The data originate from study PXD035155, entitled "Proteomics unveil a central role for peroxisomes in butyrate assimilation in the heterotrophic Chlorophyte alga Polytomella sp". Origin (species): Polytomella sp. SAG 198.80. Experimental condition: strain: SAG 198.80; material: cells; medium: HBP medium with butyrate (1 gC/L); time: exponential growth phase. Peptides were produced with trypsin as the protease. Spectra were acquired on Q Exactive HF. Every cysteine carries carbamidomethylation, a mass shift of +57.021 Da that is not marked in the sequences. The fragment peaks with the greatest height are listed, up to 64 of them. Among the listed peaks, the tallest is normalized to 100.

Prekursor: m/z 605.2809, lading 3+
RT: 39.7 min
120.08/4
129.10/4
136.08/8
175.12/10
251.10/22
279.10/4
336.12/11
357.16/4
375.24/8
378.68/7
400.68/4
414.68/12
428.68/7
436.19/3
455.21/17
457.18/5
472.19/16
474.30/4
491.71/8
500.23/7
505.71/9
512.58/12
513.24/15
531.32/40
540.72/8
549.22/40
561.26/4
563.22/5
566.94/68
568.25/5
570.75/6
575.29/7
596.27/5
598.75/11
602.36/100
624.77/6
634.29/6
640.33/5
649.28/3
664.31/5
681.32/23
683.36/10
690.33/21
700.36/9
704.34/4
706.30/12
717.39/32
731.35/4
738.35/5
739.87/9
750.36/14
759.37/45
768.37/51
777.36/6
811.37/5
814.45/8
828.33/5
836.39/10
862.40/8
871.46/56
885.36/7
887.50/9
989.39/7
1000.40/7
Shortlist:
- DYGVLIEDGPDAGVSLR, carrying a calcium ion in place of two protons (+37.947 Da) at an undetermined site | probable
Observed mass: 1812.821 Da
Explained peaks: {"Y immonium": 136.08, "y1": 175.12, "a2": 251.10, "b2": 279.10, "b3": 336.12, "y3": 375.24, "y4": 474.30, "y15+++": 512.58, "y5": 531.32, "y16+++": 566.94, "y11-H2O++": 568.25, "y6": 602.36, "y12-H2O++": 624.77, "y13-H2O++": 681.32, "y13++": 690.33, "y7-NH3": 700.36, "y7": 717.39, "y14-NH3++": 731.35, "y14++": 739.87, "y15-H2O++": 759.37, "y15++": 768.37, "y8": 814.45, "y9": 871.46, "b9": 1000.40}